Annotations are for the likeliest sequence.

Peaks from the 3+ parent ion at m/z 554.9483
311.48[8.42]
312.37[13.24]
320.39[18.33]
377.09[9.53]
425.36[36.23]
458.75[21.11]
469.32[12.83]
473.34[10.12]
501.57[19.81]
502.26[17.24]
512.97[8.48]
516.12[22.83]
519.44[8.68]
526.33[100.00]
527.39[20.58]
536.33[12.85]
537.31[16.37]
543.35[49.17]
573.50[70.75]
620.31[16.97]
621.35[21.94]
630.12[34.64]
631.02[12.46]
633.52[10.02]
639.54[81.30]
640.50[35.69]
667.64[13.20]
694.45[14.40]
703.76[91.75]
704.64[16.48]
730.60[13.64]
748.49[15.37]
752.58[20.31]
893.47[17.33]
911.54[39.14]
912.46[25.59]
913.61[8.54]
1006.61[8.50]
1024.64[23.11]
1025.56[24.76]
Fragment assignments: 312.37 -> y(2) +HR, 425.36 -> y(3) +L, 526.33 -> y(4) +T, 639.54 -> y(5) +L, 320.39 -> y(5) 2+, 752.58 -> y(6) +I, 377.09 -> y(6) 2+, 458.75 -> y(7) 2+ +Y, 516.12 -> y(8) 2+ +D, 573.50 -> y(9) 2+ +D, 630.12 -> y(10) 2+ +I, 703.76 -> y(11) 2+ +F, 633.52 -> b(5), 748.49 -> b(6) +D, 911.54 -> b(7) +Y, 1024.64 -> b(8) +I, 512.97 -> b(8) 2+, 893.47 -> b(7)-H2O, 1006.61 -> b(8)-H2O, 667.64 -> b(11)-H2O 2+, 527.39 -> y(4) isotope, 640.50 -> y(5) isotope, 912.46 -> b(7) isotope
Candidates, best first:
1. C(cam)PFIDDYILTLHR [0.99]
Calculated monoisotopic mass: 1661.8236 Da | Share of listed intensity explained: 72% | Backbone bonds with an ion: 10 of 12 | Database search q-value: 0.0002 | Source protein: Calcium/calmodulin-dependent protein kinase kinase 1 (Camkk1, Q8VBY2) | Stretches of unproven order: C1-P2, H12-R13

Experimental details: The biological source of the sample is Mus musculus. Recorded for this sample: run type: fraction series; material: brain; extract: whole proteome, in-gel tryptic digest; fraction: 7. The proteins had been digested by trypsin. For these measurements the instrument was LTQ Orbitrap and fragmentation was done by CID. Fragment tolerance: 0.5 m/z.